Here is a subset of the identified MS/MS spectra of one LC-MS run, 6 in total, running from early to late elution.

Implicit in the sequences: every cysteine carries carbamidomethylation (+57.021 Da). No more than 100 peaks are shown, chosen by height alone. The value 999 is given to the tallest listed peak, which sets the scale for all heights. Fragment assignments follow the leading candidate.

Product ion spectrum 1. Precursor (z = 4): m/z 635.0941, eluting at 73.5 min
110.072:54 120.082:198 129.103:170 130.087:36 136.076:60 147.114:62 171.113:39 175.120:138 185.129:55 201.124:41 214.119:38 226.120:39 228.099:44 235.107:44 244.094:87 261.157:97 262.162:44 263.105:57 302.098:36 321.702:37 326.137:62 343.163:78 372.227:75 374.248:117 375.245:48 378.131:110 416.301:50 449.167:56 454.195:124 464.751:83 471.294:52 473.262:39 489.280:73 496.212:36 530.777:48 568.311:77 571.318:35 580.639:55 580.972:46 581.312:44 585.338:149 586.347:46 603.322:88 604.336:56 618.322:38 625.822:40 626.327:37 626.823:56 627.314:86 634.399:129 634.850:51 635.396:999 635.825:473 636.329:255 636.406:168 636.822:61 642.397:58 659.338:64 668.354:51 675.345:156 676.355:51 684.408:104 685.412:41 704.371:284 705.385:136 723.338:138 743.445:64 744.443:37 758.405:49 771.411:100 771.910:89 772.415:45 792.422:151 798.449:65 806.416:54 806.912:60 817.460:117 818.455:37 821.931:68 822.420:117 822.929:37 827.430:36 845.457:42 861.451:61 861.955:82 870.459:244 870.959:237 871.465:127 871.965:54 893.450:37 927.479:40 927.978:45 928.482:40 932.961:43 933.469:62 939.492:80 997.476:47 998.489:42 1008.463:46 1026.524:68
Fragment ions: 147.114 -> y1 +K, 416.301 -> y3 +IR, 642.397 -> y5 +PE, 321.702 -> y5^2, 743.445 -> y6 +T, 473.262 -> y8^2 +SD, 771.411 -> y13^2, 821.931 -> y14^2 +T, 870.459 -> y15^2 +P, 580.639 -> y15^3, 927.479 -> y16^2 +N, 372.227 -> b4, 471.294 -> b5 +V, 585.338 -> b6 +N, 684.408 -> b7 +V, 798.449 -> b8 +N, 129.103 -> y1-18, 130.087 -> y1-17, 705.385 -> y12-18^2, 861.451 -> y15-18^2, 861.955 -> y15-17^2, 568.311 -> b6-17, 939.492 -> b18-18^2, 580.972 -> y15^3 iso1, 581.312 -> y15^3 iso2, 586.347 -> b6 iso1, 685.412 -> b7 iso1, 744.443 -> y6 iso1, 771.910 -> y13^2 iso1, 772.415 -> y13^2 iso2, 870.959 -> y15^2 iso1, 871.465 -> y15^2 iso2, 871.965 -> y15^2 iso3, 927.978 -> y16^2 iso1, 928.482 -> y16^2 iso2
Ranked matches: {"KGSVVNVNPTNTRPQSDTPEIRK": "99%"}
Modifications: none; Formula: C106H181N35O37; Share of listed intensity explained: 31%; Protein's organism: Homo sapiens; Precursor neutral mass: 2536.347 Da; Residues whose order the peaks leave open: K1-V4, N11-Q15, S16-D17, P19-E20, I21-R22

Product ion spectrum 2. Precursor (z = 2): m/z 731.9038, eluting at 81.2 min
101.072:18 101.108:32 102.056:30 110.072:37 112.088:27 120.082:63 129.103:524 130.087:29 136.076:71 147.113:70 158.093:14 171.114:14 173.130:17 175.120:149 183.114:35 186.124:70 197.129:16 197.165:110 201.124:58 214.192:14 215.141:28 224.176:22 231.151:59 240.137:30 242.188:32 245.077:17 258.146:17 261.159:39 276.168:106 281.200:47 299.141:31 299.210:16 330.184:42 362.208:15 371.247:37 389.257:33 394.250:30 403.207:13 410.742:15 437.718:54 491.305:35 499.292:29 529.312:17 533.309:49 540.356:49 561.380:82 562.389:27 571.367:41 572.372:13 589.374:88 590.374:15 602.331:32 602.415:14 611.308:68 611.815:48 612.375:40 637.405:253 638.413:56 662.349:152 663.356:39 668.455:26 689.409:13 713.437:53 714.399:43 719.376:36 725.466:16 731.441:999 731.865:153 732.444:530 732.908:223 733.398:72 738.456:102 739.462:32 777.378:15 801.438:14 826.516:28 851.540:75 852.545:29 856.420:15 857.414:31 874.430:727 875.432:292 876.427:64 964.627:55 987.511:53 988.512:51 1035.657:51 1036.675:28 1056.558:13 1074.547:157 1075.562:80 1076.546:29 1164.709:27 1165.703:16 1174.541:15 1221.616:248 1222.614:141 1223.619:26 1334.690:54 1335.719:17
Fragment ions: 175.120 -> y1 +R, 276.168 -> y2 +T, 533.309 -> y4 +KE, 662.349 -> y5 +E, 777.378 -> y6 +D, 874.430 -> y7 +P, 437.718 -> y7^2, 987.511 -> y8 +I, 1074.547 -> y9 +S, 1221.616 -> y10 +F, 611.308 -> y10^2, 1334.690 -> y11 +I, 242.188 -> b2 +KI, 389.257 -> b3 +F, 589.374 -> b5 +SI, 158.093 -> y1-17, 856.420 -> y7-18, 224.176 -> b2-18, 371.247 -> b3-18, 571.367 -> b5-18, 101.108 -> a1, 214.192 -> a2, 561.380 -> a5, 173.130 -> SI-28 internal, 183.114 -> SI-18 internal, 201.124 -> SI internal, 240.137 -> EK-18 internal, 245.077 -> DE internal, 258.146 -> EK internal, 261.159 -> IF internal, 102.056 -> Imm-E, 112.088 -> Imm-R-17, 120.082 -> Imm-F, 562.389 -> a5 iso1, 572.372 -> b5-18 iso1, 590.374 -> b5 iso1, 611.815 -> y10^2 iso1, 663.356 -> y5 iso1, 875.432 -> y7 iso1, 876.427 -> y7 iso2, 988.512 -> y8 iso1, 1222.614 -> y10 iso1, 1223.619 -> y10 iso2
Ranked matches: {"KIFSIPDEKETR": "99%"}
Modifications: none; Formula: C65H107N17O21; Share of listed intensity explained: 42%; Protein's organism: Homo sapiens; Precursor neutral mass: 1461.793 Da; Residues whose order the peaks leave open: K9-E10

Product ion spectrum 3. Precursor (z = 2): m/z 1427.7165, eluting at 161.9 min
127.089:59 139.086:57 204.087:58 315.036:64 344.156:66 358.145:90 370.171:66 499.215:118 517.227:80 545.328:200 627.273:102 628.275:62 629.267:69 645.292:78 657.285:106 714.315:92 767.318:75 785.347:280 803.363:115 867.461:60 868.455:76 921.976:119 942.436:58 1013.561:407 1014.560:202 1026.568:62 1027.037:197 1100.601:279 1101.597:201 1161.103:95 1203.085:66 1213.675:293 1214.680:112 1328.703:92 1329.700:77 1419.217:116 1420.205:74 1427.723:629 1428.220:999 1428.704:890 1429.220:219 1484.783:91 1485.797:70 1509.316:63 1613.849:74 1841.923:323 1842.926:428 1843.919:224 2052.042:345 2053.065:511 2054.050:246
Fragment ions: 545.328 -> y5, 1013.561 -> y9, 1100.601 -> y10 +S, 1213.675 -> y11 +I, 1328.703 -> y12 +D, 1484.783 -> y14 +GV, 1613.849 -> y15 +E, 1841.923 -> y17 +PM, 2052.042 -> y19 +PL, 517.227 -> b6, 645.292 -> b7 +Q, 803.363 -> b9 +SA, 1161.103 -> y22-17^2, 499.215 -> b6-18, 627.273 -> b7-18, 714.315 -> b8-18, 785.347 -> b9-18, 1419.217 -> parent-17^2, 344.156 -> SGAQ internal, 358.145 -> PME internal, 628.275 -> b7-18 iso1, 1014.560 -> y9 iso1, 1101.597 -> y10 iso1, 1214.680 -> y11 iso1, 1329.700 -> y12 iso1, 1485.797 -> y14 iso1, 1842.926 -> y17 iso1, 1843.919 -> y17 iso2
Ranked matches: {"ATESGAQSAPLPMEGVDISPKQDEGVLK": "90%"}
Modifications: none; Formula: C121H200N32O45S; Share of listed intensity explained: 49%; Protein's organism: Homo sapiens; Precursor neutral mass: 2853.418 Da; Residues whose order the peaks leave open: A1-A6, S8-A9, P10-L11, P12-M13, G15-V16, P20-D23, E24-K28

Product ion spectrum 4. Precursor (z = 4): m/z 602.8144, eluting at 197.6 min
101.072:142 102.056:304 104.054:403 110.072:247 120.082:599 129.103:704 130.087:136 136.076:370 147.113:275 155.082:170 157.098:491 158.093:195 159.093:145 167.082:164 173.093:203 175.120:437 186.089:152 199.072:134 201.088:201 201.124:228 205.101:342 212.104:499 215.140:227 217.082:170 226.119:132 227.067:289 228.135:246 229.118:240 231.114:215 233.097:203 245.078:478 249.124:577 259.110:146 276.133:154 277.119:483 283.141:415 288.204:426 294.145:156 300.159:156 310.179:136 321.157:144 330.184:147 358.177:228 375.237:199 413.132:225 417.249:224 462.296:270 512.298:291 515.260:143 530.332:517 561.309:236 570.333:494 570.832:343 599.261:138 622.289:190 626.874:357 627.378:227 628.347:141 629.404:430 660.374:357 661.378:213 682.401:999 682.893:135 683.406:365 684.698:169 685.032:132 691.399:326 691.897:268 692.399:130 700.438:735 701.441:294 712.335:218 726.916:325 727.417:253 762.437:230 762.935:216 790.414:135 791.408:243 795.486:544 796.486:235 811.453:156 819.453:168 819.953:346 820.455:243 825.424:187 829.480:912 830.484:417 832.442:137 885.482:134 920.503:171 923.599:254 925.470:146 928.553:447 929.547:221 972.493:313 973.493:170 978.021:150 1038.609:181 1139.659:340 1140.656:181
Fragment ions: 175.120 -> y1 +R, 288.204 -> y2 +L, 375.237 -> y3 +S, 512.298 -> y4 +H, 682.401 -> y6 +GL, 795.486 -> y7 +L, 462.296 -> y8^2 +K, 1038.609 -> y9 +D, 1139.659 -> y10 +T, 570.333 -> y10^2, 626.874 -> y11^2 +I, 691.399 -> y12^2 +E, 726.916 -> y13^2 +A, 762.437 -> y14^2 +A, 819.453 -> y15^2 +N, 920.503 -> y17^2 +AM, 245.078 -> b2 +Q[+0.9840]D, 158.093 -> y1-17, 227.067 -> b2-18, 622.289 -> b6-18, 102.056 -> a1, 217.082 -> a2, 283.141 -> PNA internal, 599.261 -> PNAMNA internal, 104.054 -> Imm-M, 110.072 -> Imm-H, 570.832 -> y10^2 iso1, 627.378 -> y11^2 iso1, 683.406 -> y6 iso1, 691.897 -> y12^2 iso1, 692.399 -> y12^2 iso2, 727.417 -> y13^2 iso1, 762.935 -> y14^2 iso1, 796.486 -> y7 iso1, 1140.656 -> y10 iso1
Ranked matches: {"Q[+0.9840]DLPNAMNAAEITDKLGLHSLR": "99%"}
Modifications: deamidation on Q1; Formula: C102H170N30O35S; Share of listed intensity explained: 38%; Precursor neutral mass: 2407.228 Da; Residues whose order the peaks leave open: Q1-D2, L3-N5, A6-M7, G17-L18

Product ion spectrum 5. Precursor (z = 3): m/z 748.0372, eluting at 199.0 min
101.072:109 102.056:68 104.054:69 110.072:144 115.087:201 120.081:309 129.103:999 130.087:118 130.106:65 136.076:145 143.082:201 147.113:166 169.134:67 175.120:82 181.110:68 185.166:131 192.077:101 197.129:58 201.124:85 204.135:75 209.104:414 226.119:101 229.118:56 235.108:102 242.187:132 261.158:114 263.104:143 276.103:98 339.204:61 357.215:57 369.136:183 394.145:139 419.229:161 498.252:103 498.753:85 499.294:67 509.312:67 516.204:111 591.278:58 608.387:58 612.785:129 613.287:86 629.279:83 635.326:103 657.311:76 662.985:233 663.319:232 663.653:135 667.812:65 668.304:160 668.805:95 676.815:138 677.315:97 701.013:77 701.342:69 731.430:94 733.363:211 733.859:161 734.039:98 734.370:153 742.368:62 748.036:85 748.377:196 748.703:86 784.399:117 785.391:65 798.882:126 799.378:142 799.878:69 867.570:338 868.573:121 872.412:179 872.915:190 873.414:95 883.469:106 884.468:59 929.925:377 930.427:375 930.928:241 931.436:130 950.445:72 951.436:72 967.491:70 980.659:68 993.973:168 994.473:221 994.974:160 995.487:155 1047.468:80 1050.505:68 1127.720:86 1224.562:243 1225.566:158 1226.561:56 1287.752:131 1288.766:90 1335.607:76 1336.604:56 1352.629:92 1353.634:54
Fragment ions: 147.113 -> y1 +K, 204.135 -> y2 +G, 261.158 -> y3 +G, 419.229 -> y5 +GT, 591.278 -> y7 +GD, 498.252 -> y10^2 +FTR, 1224.562 -> y13 +GGD, 612.785 -> y13^2, 1352.629 -> y14 +Q, 676.815 -> y14^2, 733.363 -> y15^2 +I, 798.882 -> y16^2 +M, 872.412 -> y17^2 +F, 929.925 -> y18^2 +D, 993.973 -> y19^2 +K, 662.985 -> y19^3, 1050.505 -> y20^2 +I, 143.082 -> b1 +[+43.0058]-V, 499.294 -> b4 +IKD, 129.103 -> y1-18, 130.087 -> y1-17, 1335.607 -> y14-17, 667.812 -> y14-18^2, 668.304 -> y14-17^2, 115.087 -> a1, 742.368 -> parent-17^3, 748.036 -> parent^3, 357.215 -> IKD internal, 394.145 -> DFM internal, 101.072 -> Imm-Q, 104.054 -> Imm-M, 120.081 -> Imm-F, 130.106 -> y1-18 iso1, 498.753 -> y10^2 iso1, 613.287 -> y13^2 iso1, 663.319 -> y19^3 iso1, 663.653 -> y19^3 iso2, 668.805 -> y14-17^2 iso1, 677.315 -> y14^2 iso1, 733.859 -> y15^2 iso1, 748.377 -> parent^3 iso1, 799.378 -> y16^2 iso1, 799.878 -> y16^2 iso2, 872.915 -> y17^2 iso1, 873.414 -> y17^2 iso2, 930.427 -> y18^2 iso1, 930.928 -> y18^2 iso2, 931.436 -> y18^2 iso3, 994.473 -> y19^2 iso1, 994.974 -> y19^2 iso2, 1225.566 -> y13 iso1, 1226.561 -> y13 iso2, 1336.604 -> y14-17 iso1, 1353.634 -> y14 iso1
Ranked matches: {"[+43.0058]-VIKDFMIQGGDFTRGDGTGGK": "98%"}
Modifications: carbamylation on the N-terminus; Formula: C96H152N28O32S; Share of listed intensity explained: 63%; Protein's organism: Homo sapiens; Precursor neutral mass: 2241.090 Da; Residues whose order the peaks leave open: G9-D11, F12-R14, G15-D16, G17-T18

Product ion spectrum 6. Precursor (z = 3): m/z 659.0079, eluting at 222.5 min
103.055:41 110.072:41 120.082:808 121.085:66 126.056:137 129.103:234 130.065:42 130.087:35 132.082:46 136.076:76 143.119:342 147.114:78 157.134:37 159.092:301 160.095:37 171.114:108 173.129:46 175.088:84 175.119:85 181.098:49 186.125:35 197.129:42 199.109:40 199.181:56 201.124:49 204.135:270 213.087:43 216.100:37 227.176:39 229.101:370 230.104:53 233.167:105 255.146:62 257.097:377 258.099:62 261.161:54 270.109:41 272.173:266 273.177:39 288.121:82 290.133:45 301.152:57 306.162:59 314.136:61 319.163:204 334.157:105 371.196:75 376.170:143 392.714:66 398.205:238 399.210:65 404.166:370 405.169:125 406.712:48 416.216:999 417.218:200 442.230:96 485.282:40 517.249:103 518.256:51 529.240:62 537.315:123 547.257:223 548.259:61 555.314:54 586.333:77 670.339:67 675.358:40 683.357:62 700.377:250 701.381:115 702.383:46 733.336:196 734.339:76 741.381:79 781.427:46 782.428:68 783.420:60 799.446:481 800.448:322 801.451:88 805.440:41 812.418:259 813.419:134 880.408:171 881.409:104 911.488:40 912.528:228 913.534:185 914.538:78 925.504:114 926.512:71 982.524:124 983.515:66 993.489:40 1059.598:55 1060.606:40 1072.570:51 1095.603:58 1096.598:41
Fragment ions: 147.114 -> y1 +K, 204.135 -> y2 +G, 319.163 -> y3 +N[+0.9840], 416.216 -> y4 +P, 547.257 -> y5 +M, 733.336 -> y6 +W, 880.408 -> y7 +F, 993.489 -> y8 +L, 171.114 -> b2 +GL, 911.488 -> b9, 982.524 -> b10 +A, 1095.603 -> b11 +L, 129.103 -> y1-18, 130.087 -> y1-17, 186.125 -> y2-18, 301.152 -> y3-18, 398.205 -> y4-18, 143.119 -> a2, 270.109 -> PN[+0.9840]G internal, 314.136 -> PTD internal, 371.196 -> IDAA internal, 442.230 -> PTDK internal, 555.314 -> PTDKI internal, 670.339 -> PTDKID internal, 120.082 -> Imm-F, 159.092 -> Imm-W, 121.085 -> Imm-F iso1, 160.095 -> Imm-W iso1, 399.210 -> y4-18 iso1, 417.218 -> y4 iso1, 548.259 -> y5 iso1, 734.339 -> y6 iso1, 881.409 -> y7 iso1, 1096.598 -> b11 iso1
Ranked matches: {"GLPTDKIDAALFWMPN[+0.9840]GK": "99%"}
Modifications: deamidation on N16; Formula: C91H139N21O26S; Share of listed intensity explained: 45%; Protein's organism: Homo sapiens; Precursor neutral mass: 1974.002 Da; Residues whose order the peaks leave open: G1-L2, P3-A9

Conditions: Sampled organism(s): Homo sapiens. Sample details: material: cell line; strain: IOSE397. The proteins had been digested by trypsin. The method of fragmentation was HCD.